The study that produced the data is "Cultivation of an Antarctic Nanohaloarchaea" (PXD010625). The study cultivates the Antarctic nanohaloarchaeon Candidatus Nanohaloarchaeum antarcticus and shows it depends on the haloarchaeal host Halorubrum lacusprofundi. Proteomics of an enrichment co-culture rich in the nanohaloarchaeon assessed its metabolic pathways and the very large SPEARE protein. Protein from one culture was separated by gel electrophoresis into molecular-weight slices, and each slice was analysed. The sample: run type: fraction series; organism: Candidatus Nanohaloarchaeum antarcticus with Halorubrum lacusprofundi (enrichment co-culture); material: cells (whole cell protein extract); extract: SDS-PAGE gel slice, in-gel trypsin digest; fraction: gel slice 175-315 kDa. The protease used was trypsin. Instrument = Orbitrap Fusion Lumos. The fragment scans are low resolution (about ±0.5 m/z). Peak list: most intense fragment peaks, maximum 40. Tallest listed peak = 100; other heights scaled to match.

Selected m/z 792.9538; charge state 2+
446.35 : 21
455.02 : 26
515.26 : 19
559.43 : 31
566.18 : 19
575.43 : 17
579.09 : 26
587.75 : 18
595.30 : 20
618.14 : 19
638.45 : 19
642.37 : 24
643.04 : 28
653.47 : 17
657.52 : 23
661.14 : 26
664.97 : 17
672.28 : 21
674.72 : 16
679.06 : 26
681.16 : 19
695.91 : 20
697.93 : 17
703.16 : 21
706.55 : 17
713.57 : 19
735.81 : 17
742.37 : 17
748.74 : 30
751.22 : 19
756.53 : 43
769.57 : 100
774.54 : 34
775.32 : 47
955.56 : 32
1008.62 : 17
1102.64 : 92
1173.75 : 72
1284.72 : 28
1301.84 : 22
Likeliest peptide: LGIQAFE[+57.0215]PILIEGK
Confidence: 0.90
Not ruled out: none found
Calculated mass: 1583.8923 Da
Cleavages seen: 7 of 13
Residues the ladder does not order: L1-I3, P8-I9, I11-K14
Peak labels:
- y4, 446.35
- y5, 559.43
- y7, 769.57
- y8, 955.56
- b9-H2O, 1008.62
- y9, 1102.64
- y10, 1173.75
- y11-NH3, 1284.72
- y11, 1301.84